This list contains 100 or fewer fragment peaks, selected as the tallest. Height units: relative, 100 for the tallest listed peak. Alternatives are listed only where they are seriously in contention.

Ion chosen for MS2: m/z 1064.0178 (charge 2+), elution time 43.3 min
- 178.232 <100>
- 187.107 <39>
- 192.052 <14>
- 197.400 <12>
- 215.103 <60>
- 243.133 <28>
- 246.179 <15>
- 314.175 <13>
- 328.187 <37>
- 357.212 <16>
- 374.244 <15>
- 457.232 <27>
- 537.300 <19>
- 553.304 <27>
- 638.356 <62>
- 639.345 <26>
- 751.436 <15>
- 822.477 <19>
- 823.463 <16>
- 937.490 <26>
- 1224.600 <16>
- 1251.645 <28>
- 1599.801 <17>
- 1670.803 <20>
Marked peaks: 246.179: y2, 374.244: y3, 537.300: y4, 638.356: y5, 751.436: y6, 822.477: y7, 937.490: y8, 1251.645: y11, 1670.803: y15, 215.103: b2, 328.187: b3, 457.232: b4, 357.212: y3-NH3, 187.107: a2, 243.133: LE internal
First choice: DVLEANSM(+15.99)NSIDAITYQVK
P(correct): 99%
Modified residues: oxidation on M8; Chemical formula: C90H147N23O34S; Calculated mass: 2126.0202 Da; Precursor mass error: +0.4 ppm; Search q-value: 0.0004; Protein: Cytochrome c6 (petJ, M9PRP8); Measured neutral mass: 2126.021 Da

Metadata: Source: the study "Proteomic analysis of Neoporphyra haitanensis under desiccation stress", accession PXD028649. Sample from Pyropia haitanensis. Conditions of this sample: material: thalli; treatment: desiccation to 5% relative water content. The protease here was trypsin. MS2 spectra: HCD, acquired on Orbitrap Fusion Lumos.